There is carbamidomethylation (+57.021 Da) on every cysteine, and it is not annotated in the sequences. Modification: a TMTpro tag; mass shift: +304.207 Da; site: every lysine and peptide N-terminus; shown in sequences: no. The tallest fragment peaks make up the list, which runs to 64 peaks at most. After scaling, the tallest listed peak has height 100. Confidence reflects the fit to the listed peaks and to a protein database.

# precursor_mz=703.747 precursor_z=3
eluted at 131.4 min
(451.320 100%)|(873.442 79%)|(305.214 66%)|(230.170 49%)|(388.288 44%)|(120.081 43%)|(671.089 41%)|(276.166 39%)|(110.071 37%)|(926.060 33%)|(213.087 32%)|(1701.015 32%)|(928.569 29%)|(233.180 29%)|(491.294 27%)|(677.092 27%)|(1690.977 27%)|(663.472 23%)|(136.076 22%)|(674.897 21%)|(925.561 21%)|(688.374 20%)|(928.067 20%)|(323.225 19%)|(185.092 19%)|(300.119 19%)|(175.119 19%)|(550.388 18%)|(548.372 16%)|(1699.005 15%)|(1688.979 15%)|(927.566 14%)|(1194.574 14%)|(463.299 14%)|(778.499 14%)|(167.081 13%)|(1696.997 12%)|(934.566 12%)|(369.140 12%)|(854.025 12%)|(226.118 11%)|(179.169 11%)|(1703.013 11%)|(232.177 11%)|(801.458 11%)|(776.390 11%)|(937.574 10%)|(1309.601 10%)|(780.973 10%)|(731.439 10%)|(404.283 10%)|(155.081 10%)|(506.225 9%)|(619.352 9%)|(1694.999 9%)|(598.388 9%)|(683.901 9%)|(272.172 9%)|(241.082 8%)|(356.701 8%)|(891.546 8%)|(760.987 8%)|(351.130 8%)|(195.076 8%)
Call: WQS[Phospho]LKDLVK (confidence 99%)
PTMs: phosphorylation on S3 | Chemical formula: C76[13C]21H161N16[15N]6O26P | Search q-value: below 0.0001 | Protein: Heterogeneous nuclear ribonucleoprotein M (HNRNPM, P52272) | Organism: Homo sapiens | Observed mass: 2108.219 Da | Residues whose order the peaks leave open: S3-K5
Fragment ions: whole tag at 305.214; y1 at 451.320; a1 at 463.299; b1 at 491.294; y2 at 550.388; b2 at 619.352; y3 at 663.472; prec-H3PO4+++ at 671.089; b6-H3PO4++ at 674.897; b3-H3PO4 at 688.374; b7-H3PO4++ at 731.439; y8-H3PO4++ at 760.987; y4 at 778.499; b8-H3PO4++ at 780.973; b4-H3PO4 at 801.458

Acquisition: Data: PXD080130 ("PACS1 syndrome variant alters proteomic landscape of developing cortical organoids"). The sample was sourced from Homo sapiens. The peptides come from proteins digested with trypsin. Mass spectrometer: Orbitrap Fusion Lumos. Fragmentation method: HCD.